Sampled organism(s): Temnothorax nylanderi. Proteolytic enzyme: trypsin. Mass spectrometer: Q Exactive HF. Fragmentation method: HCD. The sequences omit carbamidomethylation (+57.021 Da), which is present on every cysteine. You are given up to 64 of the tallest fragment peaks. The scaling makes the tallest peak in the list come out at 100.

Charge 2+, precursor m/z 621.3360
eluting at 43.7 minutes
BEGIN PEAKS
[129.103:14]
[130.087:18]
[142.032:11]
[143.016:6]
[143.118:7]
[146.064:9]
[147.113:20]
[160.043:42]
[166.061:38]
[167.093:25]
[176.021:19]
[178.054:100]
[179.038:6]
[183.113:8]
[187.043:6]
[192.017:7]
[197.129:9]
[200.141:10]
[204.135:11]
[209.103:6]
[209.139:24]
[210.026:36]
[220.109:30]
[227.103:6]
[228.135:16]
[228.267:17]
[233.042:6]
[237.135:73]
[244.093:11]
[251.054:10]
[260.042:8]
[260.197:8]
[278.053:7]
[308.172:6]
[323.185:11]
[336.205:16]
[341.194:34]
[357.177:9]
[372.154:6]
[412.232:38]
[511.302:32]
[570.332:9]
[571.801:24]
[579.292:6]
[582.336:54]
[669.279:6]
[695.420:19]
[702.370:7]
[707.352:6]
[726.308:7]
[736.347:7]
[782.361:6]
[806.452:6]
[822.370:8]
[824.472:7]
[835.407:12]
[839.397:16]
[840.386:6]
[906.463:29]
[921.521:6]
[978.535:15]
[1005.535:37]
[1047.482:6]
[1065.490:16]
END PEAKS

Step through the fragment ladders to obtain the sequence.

The uncharged mass of the precursor at m/z 621.3360 (2+) is 1240.657 Da.

y series, C-terminal end first, starting from the mass of water plus a proton (19.018):
y1 147.113: +128.095 = K
y2 260.197: +113.084 = L/I
y(n) 906.463: +646.266 = an open gap
y(n) 1005.535: +99.072 = V
From the final y ion to the full peptide (MH+): 236.13 = a gap (could be H + V, in either order)

b fragments, read from the N-terminus, starting with one proton (1.007):
b2 237.135: +236.128 = a gap (could be H + V, in either order)
b3 336.205: +99.070 = V
b5 579.292: +243.087 = a gap (could be D + Q, or E + N, or G + W, in either order)
b6 707.352: +128.060 = Q
b7 835.407: +128.055 = Q
From the final b ion to the whole peptide (MH+ minus water): 388.25 = an open gap

Joining the ladders at b 835.407 and y 260.197: 147.07 = F

The steps fix (236.128 Da)V(243.087 Da)QQFLK, where a mass stands for residues that they leave open. L = Leu or Ile.

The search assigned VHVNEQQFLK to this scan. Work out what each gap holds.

236.128 Da is VH, whose residues add up to 236.127.
243.087 Da is NE, whose residues add up to 243.086.
The whole peptide comes to 1240.656 Da, against 1240.657 measured.

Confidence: near certain, 99%
Ions assigned:
- y_1-H2O, 129.103
- y_1-NH3, 130.087
- y_1, 147.113
- a_2, 209.139
- b_2, 237.135
- y_2, 260.197
- b_3, 336.205
- internal NEQ, 372.154
- y_9++, 571.801
- b_5, 579.292
- b_6, 707.352
- b_7, 835.407
- y_7, 906.463
- y_8, 1005.535